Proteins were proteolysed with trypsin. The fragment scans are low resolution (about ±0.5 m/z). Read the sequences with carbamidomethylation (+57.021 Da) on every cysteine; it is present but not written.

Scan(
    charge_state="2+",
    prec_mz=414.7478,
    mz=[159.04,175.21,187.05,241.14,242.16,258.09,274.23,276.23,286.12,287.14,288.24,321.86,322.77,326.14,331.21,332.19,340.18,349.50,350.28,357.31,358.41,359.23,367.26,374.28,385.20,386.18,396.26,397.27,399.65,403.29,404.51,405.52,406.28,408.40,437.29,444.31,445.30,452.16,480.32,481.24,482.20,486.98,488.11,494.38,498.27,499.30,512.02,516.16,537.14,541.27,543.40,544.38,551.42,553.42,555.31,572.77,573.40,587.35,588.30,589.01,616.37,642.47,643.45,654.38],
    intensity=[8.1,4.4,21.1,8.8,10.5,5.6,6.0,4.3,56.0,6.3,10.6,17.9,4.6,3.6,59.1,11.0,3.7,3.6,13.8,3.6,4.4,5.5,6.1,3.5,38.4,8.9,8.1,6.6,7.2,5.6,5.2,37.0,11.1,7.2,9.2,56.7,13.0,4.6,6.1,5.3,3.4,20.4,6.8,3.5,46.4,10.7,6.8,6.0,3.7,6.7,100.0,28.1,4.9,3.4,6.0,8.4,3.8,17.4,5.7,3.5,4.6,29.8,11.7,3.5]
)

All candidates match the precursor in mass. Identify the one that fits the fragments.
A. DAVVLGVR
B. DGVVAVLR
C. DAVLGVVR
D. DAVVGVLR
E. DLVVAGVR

The answer is DAVVLGVR, option A.

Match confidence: 0.99
What each peak is:
- 159.04: a2
- 175.21: y1
- 187.05: b2
- 258.09: a3
- 274.23: y2
- 286.12: b3
- 321.86: y6++
- 331.21: y3
- 367.26: b4-H2O
- 385.20: b4
- 386.18: b4 M+1
- 405.52: p-H2O++
- 444.31: y4
- 445.30: y4 M+1
- 480.32: b5-H2O
- 498.27: b5
- 499.30: b5 M+1
- 543.40: y5
- 544.38: y5 M+1
- 555.31: b6
- 642.47: y6
- 643.45: y6 M+1
- 654.38: b7